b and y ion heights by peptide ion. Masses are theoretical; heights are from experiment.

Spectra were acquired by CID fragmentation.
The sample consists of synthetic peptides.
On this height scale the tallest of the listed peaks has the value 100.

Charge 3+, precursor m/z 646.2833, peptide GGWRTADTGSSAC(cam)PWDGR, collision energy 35
```
229.119 : 1.2 b4++
232.140 : 8.3 y2
267.127 : 1.3 y4++
301.130 : 3.0 b3
315.653 : 19.0 y5++
347.167 : 6.6 y3
395.669 : 12.8 y6++
423.199 : 5.1 b8++
431.187 : 8.0 y7++
451.709 : 7.8 b9++
457.231 : 7.8 b4
474.703 : 10.9 y8++
495.225 : 8.4 b10++
518.219 : 12.0 y9++
533.247 : 11.0 y4
538.741 : 9.5 b11++
546.730 : 10.4 y10++
558.278 : 10.2 b5
574.260 : 51.2 b12++
597.254 : 16.2 y11++
629.315 : 43.9 b6
630.299 : 100.0 y5
654.275 : 14.0 b13++
690.286 : 5.9 y13++
702.802 : 6.6 b14++
740.810 : 14.1 y14++
744.342 : 12.5 b7
790.330 : 60.8 y6
795.841 : 9.8 b15++
818.860 : 10.1 y15++
845.390 : 10.5 b8
853.355 : 7.9 b16++
861.367 : 18.8 y7
881.866 : 7.0 b17++
902.411 : 5.2 b9
940.411 : 2.8 y17++
948.399 : 7.2 y8
1035.431 : 3.8 y9
1076.476 : 2.3 b11
1092.453 : 0.6 y10
1147.513 : 8.9 b12
1307.543 : 4.1 b13
1308.527 : 6.2 y12
```

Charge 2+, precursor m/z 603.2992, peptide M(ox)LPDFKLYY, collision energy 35
```
182.081 : 5.1 y1
261.127 : 26.8 b2
345.145 : 9.1 y2
358.180 : 0.7 b3
431.231 : 0.9 b7++
458.229 : 1.3 y3
473.206 : 11.7 b4
473.239 : 11.7 y7++
512.762 : 16.7 b8++
529.781 : 0.3 y8++
586.324 : 4.0 y4
620.275 : 3.8 b5
733.392 : 4.6 y5
748.370 : 1.7 b6
848.419 : 1.6 y6
861.454 : 11.0 b7
945.472 : 100.0 y7
1024.517 : 19.2 b8
1058.556 : 0.5 y8
```

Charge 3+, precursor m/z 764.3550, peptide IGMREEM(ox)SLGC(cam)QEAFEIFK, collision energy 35
```
294.152 : 23.6 b5++
294.181 : 23.6 y2
302.153 : 6.6 b3
342.192 : 3.8 y5++
407.265 : 25.9 y3
432.191 : 8.8 b7++
442.232 : 3.8 y7++
458.254 : 14.1 b4
475.707 : 12.8 b8++
506.261 : 10.9 y8++
532.249 : 27.6 b9++
536.308 : 39.9 y4
560.760 : 23.5 b10++
586.276 : 34.9 y9++
587.297 : 21.3 b5
614.787 : 38.9 y10++
640.775 : 24.6 b11++
671.329 : 18.0 y11++
683.376 : 63.8 y5
704.805 : 60.1 b12++
714.845 : 22.5 y12++
716.340 : 30.7 b6
754.413 : 94.1 y6
769.326 : 5.0 b13++
788.363 : 12.0 y13++
804.844 : 50.8 b14++
852.884 : 6.0 y14++
863.375 : 22.6 b7
878.379 : 35.9 b15++
883.456 : 65.6 y7
942.900 : 55.3 b16++
950.407 : 28.0 b8
1011.515 : 74.4 y8
1060.976 : 3.7 y17++
1063.491 : 81.6 b9
1072.976 : 30.8 b18++
1120.513 : 28.3 b10
1171.545 : 32.3 y9
1228.567 : 100.0 y10
1280.543 : 11.3 b11
```

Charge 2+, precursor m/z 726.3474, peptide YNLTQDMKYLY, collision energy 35
```
278.114 : 26.6 b2
295.165 : 22.1 y2
359.186 : 0.4 y5++
391.198 : 13.2 b3
458.229 : 11.0 y3
480.728 : 1.3 y7++
492.245 : 9.1 b4
497.737 : 4.8 b8++
579.268 : 53.6 b9++
586.324 : 31.2 y4
587.794 : 12.9 y9++
620.304 : 14.6 b5
635.810 : 100.0 b10++
644.816 : 6.8 y10++
717.364 : 64.8 y5
735.331 : 5.7 b6
832.391 : 26.7 y6
866.371 : 19.4 b7
960.450 : 21.1 y7
994.466 : 30.1 b8
1061.497 : 36.6 y8
1157.530 : 69.8 b9
1174.581 : 20.4 y9
1270.614 : 49.6 b10
1288.624 : 1.6 y10
```

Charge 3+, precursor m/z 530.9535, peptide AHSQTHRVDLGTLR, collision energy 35
```
175.119 : 3.1 y1
195.129 : 0.3 y3++
209.103 : 9.1 b2
263.124 : 0.4 b5++
280.182 : 0.4 y5++
288.203 : 1.2 y2
296.135 : 1.7 b3
337.695 : 1.2 y6++
387.229 : 4.2 y7++
389.251 : 3.5 y3
409.704 : 3.0 b7++
446.272 : 7.0 y4
459.239 : 8.0 b8++
465.280 : 4.6 y8++
516.752 : 6.1 b9++
525.242 : 100.0 b5
533.809 : 0.1 y9++
559.356 : 9.6 y5
573.294 : 7.5 b10++
584.333 : 3.8 y10++
648.363 : 16.2 y11++
652.329 : 1.7 b12++
662.300 : 1.7 b6
674.383 : 4.7 y6
691.879 : 38.6 y12++
708.871 : 0.5 b13++
760.408 : 1.8 y13++
773.452 : 6.8 y7
818.402 : 2.1 b7
917.470 : 0.2 b8
929.553 : 0.2 y8
1145.581 : 0.1 b10
```